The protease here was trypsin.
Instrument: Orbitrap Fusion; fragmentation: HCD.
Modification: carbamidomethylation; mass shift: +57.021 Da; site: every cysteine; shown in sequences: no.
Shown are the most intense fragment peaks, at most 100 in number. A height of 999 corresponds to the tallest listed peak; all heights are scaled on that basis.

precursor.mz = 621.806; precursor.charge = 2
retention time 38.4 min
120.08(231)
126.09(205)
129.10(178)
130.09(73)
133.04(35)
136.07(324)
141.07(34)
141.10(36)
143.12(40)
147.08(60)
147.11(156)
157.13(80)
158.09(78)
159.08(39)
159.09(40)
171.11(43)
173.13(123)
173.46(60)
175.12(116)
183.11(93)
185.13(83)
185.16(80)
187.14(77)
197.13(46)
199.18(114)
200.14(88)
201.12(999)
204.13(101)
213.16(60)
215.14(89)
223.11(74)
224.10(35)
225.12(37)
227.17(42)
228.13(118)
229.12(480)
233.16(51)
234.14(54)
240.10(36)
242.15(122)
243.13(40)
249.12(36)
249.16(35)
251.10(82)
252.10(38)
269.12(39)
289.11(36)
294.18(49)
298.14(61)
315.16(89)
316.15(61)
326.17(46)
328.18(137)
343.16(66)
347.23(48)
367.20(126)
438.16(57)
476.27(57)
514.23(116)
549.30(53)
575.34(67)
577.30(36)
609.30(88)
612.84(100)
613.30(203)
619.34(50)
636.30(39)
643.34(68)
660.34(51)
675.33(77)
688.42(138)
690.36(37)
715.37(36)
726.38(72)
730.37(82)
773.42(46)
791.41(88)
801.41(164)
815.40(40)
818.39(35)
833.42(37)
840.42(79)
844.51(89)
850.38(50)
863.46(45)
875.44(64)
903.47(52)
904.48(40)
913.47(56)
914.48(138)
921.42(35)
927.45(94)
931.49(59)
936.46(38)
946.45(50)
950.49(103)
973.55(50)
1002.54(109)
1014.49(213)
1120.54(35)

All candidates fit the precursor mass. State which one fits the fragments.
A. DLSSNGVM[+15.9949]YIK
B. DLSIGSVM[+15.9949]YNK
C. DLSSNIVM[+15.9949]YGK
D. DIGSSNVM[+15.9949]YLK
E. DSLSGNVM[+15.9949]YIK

Candidate C, DLSSNIVM[+15.9949]YGK.

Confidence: 99%
Peak identities:
129.10	y1-H2O
130.09	y1-NH3
136.07	Y immonium
147.11	y1
201.12	a2
204.13	y2
229.12	b2
289.11	int(SSN)
298.14	b3-H2O
315.16	int(SNI)
316.15	b3
367.20	y3
514.23	y4
549.30	y5-CH4SO
613.30	y5
726.38	y6
840.42	y7
863.46	y8-CH4SO
927.45	y8
950.49	y9-CH4SO
1014.49	y9